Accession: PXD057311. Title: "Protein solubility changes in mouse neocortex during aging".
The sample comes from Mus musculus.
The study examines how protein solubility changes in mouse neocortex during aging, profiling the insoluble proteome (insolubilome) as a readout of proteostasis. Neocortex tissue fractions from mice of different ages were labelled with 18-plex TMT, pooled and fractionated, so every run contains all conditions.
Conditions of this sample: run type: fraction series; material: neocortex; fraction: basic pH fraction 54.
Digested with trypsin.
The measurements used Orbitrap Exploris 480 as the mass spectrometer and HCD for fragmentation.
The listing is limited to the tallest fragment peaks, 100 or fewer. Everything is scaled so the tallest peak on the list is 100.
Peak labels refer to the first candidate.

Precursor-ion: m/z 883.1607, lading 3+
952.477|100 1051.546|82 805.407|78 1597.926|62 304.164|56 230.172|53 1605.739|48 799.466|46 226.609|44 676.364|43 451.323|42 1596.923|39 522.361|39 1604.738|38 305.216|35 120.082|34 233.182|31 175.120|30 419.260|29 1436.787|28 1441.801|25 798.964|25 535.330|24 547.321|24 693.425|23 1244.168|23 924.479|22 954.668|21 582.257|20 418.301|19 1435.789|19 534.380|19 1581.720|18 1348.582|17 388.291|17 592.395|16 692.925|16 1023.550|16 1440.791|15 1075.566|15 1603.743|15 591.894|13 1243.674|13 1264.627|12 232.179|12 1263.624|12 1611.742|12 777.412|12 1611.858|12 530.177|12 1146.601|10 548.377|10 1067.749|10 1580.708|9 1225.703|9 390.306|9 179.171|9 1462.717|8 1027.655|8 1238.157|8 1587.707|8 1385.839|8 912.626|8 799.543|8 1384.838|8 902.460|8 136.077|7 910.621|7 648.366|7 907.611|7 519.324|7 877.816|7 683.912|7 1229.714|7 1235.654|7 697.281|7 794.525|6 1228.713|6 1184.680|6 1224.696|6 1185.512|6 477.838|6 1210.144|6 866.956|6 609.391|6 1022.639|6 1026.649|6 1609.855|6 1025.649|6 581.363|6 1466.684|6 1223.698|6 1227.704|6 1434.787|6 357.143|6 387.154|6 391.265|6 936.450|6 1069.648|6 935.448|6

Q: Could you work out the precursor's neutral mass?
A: In daltons, 2646.460, from (m/z − 1.00728) × 3.

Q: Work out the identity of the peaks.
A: 451.323 (y1), 522.361 (y2), 954.668 (y3), 477.838 (y3^2+), 1067.749 (y4), 534.380 (y4^2+), 591.894 (y5^2+), 1384.838 (y7), 692.925 (y7^2+), 1596.923 (y9), 798.964 (y9^2+), 419.260 (b1), 547.321 (b2), 676.364 (b3), 805.407 (b4), 952.477 (b5), 1051.546 (b6), 1263.624 (b8), 1580.708 (b11), 683.912 (y7-H2O^2+), 935.448 (b5-NH3), 391.265 (a1), 519.324 (a2), 648.366 (a3), 777.412 (a4), 924.479 (a5), 1023.550 (a6), 387.154 (int QEE), 530.177 (int PDSDD), 120.082 (immonium F), 305.216 (tag ion), 592.395 (y5^2+ M+1), 693.425 (y7^2+ M+1), 799.466 (y9^2+ M+1), 936.450 (b5-NH3 M+1), 1264.627 (b8 M+1), 1385.839 (y7 M+1), 1597.926 (y9 M+1)

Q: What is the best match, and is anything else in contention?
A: [+304.2071]-NQEEFVPDSDDIK[+304.2071]AK[+304.2071]
P(correct): 99%

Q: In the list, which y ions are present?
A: y1, y2, y3, y4, y5, y7 and y9.

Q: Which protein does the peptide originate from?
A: Inverted formin-2 (Inf2, Q0GNC1), residues 1253 to 1267.